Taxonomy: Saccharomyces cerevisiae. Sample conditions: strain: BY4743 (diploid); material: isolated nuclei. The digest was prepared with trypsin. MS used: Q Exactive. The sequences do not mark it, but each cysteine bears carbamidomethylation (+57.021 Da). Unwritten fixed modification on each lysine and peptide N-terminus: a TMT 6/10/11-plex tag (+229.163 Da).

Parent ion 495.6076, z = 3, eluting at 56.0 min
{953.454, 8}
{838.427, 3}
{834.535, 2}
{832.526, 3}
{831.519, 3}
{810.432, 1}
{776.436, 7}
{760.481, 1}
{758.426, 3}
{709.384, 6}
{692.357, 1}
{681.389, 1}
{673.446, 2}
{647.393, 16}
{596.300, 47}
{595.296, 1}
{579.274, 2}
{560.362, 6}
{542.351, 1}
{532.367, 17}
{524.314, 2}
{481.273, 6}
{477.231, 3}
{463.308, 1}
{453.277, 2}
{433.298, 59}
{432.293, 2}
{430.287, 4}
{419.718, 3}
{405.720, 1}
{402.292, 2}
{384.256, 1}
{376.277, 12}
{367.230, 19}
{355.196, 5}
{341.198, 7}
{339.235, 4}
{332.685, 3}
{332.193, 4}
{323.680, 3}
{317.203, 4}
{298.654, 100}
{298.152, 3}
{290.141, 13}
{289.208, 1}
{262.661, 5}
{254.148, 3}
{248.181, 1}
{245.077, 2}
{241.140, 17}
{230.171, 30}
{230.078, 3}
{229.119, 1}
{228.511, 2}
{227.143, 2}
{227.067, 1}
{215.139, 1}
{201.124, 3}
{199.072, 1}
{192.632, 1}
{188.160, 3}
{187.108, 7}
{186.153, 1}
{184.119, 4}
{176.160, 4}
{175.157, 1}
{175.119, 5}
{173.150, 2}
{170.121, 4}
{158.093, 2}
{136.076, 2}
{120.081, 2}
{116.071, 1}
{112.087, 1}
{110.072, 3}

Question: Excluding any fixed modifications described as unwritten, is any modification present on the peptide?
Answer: No, none to report.

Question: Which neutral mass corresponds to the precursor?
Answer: First m/z − 1.00728, then × 3: 1483.801 Da.

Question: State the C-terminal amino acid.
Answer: The residue is lysine (K).

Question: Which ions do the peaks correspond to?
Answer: 110.072 Imm-H, 184.119 b1++, 201.124 int(DL-CO), 227.067 int(ED-H2O), 229.119 int(DL), 230.078 int(ND), 230.171 intact tag, 241.140 b2++, 245.077 int(ED), 290.141 b3-NH3++, 298.654 b3++, 339.235 a1+, 355.196 b4++, 367.230 b1+, 376.277 y1+, 419.718 b5++, 433.298 y2+, 453.277 a2+, 477.231 b6++, 481.273 b2+, 532.367 y3+, 579.274 b3-NH3+, 596.300 b3+, 647.393 y4+, 681.389 a4+, 692.357 b4-NH3+, 709.384 b4+, 758.426 y5-H2O+, 776.436 y5+, 810.432 a5+, 838.427 b5+, 953.454 b6+

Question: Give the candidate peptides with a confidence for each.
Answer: HNDLEDVGK - 99%

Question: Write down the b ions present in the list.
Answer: b1, b2, b3, b4, b5 and b6.

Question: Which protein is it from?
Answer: Alanine--tRNA ligase, mitochondrial (ALA1, P40825), residues 111 to 119.

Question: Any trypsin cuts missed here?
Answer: No missed sites.

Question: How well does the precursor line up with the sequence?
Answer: theoretical_mz=495.6085; error=-1.8 ppm.